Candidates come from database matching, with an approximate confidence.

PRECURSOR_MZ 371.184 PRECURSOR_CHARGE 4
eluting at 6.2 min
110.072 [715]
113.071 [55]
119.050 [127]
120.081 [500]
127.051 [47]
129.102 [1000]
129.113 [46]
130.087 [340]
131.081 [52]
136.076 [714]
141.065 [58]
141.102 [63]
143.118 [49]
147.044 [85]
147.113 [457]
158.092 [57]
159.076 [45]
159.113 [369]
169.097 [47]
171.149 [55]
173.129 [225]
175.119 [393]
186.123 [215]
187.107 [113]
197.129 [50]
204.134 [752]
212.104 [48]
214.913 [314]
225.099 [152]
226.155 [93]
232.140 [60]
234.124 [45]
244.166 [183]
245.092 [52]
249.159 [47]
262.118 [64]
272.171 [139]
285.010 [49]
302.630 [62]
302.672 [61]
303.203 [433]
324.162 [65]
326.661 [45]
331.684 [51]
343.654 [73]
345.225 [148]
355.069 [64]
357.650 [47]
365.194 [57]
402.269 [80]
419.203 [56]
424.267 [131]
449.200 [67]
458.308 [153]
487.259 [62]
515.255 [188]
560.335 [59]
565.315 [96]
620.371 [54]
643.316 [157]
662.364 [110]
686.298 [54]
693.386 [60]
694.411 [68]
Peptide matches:
#1 M[Oxidation]SGGDHIHAGTVVGK 90%
Intensity explained: 41%
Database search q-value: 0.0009
Observed mass: 1480.707 Da
Fragment matches: 110.072 (H immonium) | 129.102 (y1-18) | 130.087 (y1-17) | 147.113 (y1) | 186.123 (y2-18) | 187.107 (y2-17) | 204.134 (y2) | 303.203 (y3) | 357.650 (b7^2) | 402.269 (y4) | 560.335 (y6)

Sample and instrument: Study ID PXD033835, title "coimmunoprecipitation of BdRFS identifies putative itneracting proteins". Taxon: Brachypodium distachyon. Sample details: material: leaf; health: healthy; extract: co-immunoprecipitation eluate, in-gel trypsin digest. The peptides come from proteins digested with trypsin. Mass spectrometer Q Exactive HF, fragmentation HCD.